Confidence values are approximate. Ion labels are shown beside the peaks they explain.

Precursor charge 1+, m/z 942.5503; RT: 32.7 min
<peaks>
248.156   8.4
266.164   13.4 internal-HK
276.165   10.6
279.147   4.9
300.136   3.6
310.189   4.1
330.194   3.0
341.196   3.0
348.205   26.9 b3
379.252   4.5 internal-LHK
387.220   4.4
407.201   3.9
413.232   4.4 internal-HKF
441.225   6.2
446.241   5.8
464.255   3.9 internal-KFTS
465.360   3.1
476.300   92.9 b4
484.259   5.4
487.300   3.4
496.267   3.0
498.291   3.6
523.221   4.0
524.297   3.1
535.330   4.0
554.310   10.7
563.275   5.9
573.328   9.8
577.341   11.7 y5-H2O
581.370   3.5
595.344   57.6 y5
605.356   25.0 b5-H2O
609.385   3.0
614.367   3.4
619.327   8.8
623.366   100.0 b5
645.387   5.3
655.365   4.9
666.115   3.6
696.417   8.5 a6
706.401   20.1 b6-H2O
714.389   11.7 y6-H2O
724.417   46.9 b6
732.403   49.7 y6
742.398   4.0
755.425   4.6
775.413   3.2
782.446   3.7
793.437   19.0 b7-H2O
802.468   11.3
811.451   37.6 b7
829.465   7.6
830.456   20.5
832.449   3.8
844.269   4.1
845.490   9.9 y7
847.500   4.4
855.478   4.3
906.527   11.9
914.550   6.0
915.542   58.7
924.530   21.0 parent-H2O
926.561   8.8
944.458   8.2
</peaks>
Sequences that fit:
- PLHKFTSI [confident, 99%]
Mods: none; Molecular formula: C45H71N11O11; Error: +10.2 ppm; Cleavages seen: 7 of 7; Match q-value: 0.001; Measured neutral mass: 941.543 Da; Order not fixed by the main ion series: none

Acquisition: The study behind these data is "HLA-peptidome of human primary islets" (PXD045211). Species: Homo sapiens. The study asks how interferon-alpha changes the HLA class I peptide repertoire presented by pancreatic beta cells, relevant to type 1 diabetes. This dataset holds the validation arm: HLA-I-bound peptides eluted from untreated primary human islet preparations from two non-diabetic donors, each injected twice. The sample: material: pancreatic islets; clinical group: non-diabetic donor; treatment: none (untreated); extract: HLA class I-bound peptides (W6/32 immunoprecipitation). No protease digestion was performed before the peptides were measured. The data come from timsTOF SCP.